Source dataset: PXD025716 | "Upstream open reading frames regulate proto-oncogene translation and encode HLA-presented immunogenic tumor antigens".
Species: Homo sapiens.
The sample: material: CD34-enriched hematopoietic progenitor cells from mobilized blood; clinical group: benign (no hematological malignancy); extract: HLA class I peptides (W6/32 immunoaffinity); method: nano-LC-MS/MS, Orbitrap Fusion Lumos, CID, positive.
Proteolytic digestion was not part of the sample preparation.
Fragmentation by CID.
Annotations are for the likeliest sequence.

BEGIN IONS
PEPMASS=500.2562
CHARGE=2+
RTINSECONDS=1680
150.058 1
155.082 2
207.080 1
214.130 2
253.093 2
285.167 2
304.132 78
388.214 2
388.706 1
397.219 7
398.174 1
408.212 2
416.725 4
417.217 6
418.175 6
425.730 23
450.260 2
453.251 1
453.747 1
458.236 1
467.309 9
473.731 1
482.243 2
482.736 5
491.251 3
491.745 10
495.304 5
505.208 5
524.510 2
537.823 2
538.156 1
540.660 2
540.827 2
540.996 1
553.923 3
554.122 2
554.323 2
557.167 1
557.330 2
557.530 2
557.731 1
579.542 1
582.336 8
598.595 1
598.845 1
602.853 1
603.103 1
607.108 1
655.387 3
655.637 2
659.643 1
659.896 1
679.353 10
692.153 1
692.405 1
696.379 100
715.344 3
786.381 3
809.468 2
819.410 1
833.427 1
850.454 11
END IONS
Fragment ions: b7 (696.379); y3 (304.132); b9(2+) (425.730); b9 (850.454); b7-NH3 (679.353); precursor-NH3(2+) (491.745); a5 (467.309); b6 (582.336); b8(2+) (397.219); y4 (418.175); b9-NH3(2+) (417.217); y5 (505.208); b5 (495.304); b9-H2O(2+) (416.725); precursor-H2O(2+) (491.251); y7 (715.344); y8 (786.381); int. PG (155.082); b3 (285.167); b2 (214.130); b8-H2O(2+) (388.214); y1 (150.058); b9-NH3 (833.427); y2 (207.080); b8-NH3(2+) (388.706)
Match: GRAPISNPGM - 0.99
Formula: C41H70N14O13S
Taxon: Homo sapiens
Order taken from the database: G1-R2, P4-I5